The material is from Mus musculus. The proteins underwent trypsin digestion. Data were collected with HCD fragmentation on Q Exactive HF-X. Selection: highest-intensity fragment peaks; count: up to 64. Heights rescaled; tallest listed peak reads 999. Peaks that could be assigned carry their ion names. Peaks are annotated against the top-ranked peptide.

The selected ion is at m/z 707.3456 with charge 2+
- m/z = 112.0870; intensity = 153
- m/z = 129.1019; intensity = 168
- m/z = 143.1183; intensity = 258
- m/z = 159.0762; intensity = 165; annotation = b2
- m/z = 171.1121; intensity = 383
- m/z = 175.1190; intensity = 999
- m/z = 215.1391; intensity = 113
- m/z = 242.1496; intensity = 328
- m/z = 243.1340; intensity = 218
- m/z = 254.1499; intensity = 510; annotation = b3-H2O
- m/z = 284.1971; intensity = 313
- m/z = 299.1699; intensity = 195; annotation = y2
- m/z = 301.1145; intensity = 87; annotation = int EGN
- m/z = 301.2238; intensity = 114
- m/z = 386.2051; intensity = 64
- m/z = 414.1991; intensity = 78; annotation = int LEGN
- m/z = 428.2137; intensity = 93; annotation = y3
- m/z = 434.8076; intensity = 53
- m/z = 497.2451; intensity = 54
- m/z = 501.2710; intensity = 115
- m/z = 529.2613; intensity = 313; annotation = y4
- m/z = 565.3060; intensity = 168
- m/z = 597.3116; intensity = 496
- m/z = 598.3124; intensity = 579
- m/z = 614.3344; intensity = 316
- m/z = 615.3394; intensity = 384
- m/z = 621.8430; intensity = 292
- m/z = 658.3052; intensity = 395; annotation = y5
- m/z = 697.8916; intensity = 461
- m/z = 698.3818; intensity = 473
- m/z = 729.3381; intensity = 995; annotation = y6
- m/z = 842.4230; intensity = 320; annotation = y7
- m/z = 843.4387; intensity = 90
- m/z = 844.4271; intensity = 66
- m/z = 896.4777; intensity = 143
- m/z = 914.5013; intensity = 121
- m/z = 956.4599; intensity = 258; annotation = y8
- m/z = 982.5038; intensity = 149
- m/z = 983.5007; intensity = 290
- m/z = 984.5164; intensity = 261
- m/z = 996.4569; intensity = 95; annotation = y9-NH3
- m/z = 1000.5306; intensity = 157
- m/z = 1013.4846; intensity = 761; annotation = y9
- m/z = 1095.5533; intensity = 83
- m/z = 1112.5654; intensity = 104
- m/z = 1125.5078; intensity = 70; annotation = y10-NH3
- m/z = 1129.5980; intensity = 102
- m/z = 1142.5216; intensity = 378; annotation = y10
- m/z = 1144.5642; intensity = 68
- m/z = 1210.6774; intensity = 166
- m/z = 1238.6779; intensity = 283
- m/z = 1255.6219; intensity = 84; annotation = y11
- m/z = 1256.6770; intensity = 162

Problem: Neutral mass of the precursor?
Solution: 1412.677 Da, calculated as (m/z − 1.00728) × 2.

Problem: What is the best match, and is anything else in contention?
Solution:
* ASLEGNLAETENR(+10.01) [99%]

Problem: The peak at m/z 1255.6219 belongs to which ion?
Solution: Identity of m/z 1255.6219: y11 - the last 11 residues (LEGNLAETENR), charge 1+.

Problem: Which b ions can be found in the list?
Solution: b2.

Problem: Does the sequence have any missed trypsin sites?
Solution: The peptide contains none.

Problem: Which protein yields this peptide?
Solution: Keratin, type I cytoskeletal 17 (KRT17, Q04695, Homo sapiens), residues 322 to 334.